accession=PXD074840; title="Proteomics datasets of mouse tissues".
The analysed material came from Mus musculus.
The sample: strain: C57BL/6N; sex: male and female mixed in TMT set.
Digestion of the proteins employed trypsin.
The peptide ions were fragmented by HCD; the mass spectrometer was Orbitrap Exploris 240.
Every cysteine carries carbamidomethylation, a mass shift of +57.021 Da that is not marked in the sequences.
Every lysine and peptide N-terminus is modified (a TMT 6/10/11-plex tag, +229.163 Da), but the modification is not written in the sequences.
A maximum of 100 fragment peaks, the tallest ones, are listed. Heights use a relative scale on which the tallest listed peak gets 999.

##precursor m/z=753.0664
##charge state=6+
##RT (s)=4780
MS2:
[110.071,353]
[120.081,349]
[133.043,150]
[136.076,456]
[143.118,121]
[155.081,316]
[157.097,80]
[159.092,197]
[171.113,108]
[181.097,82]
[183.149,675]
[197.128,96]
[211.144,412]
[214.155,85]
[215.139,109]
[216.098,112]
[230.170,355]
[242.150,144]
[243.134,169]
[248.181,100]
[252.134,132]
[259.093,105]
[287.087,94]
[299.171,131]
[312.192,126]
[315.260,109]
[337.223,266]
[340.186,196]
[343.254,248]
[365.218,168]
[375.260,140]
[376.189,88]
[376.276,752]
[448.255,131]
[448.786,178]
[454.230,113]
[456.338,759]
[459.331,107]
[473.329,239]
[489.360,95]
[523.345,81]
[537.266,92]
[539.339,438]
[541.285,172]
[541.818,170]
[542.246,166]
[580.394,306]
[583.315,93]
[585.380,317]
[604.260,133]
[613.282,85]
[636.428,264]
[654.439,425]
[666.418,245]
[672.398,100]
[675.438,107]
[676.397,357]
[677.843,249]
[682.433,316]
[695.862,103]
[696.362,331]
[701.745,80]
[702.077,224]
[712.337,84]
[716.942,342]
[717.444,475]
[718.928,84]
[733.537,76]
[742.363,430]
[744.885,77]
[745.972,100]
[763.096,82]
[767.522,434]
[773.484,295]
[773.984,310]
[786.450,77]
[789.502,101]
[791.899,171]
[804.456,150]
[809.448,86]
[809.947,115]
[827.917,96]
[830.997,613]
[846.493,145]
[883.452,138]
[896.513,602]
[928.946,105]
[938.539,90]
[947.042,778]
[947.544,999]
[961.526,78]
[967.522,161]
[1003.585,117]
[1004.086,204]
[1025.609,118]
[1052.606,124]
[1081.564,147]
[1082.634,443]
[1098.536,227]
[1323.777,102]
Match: IIPTLEEGLQLPSPTATSQLPLESDAVECLNYQHYK (prob. 90%)
Mods: only the fixed ones
Error: +1.0 ppm
Protein match: Heterogeneous nuclear ribonucleoprotein K (Hnrnpk, P61979)
Order taken from the database: P3-T4, L9-Q10, L11-A26, C29-L30
Explained peaks:
ion	m/z
immonium H	110.07
immonium C(cam)	133.04
immonium Y	136.08
cleaved tag	230.17
internal-GLQ	299.17
internal-IPT	312.19
a1	315.26
internal-PLE	340.19
b1	343.25
y1	376.28
internal-PSPTA	454.23
b2	456.34
y2	539.34
y6^2	541.29
internal-PLESD	542.25
internal-PLESDA	613.28
b4-H2O	636.43
b4	654.44
y3	676.40
y8^2	677.84
y9^2	742.36
b5	767.52
y4-H2O	786.45
y10^2	791.90
y4	804.46
y5	967.52
b7	1025.61
y6	1081.56
b8	1082.63
b10	1323.78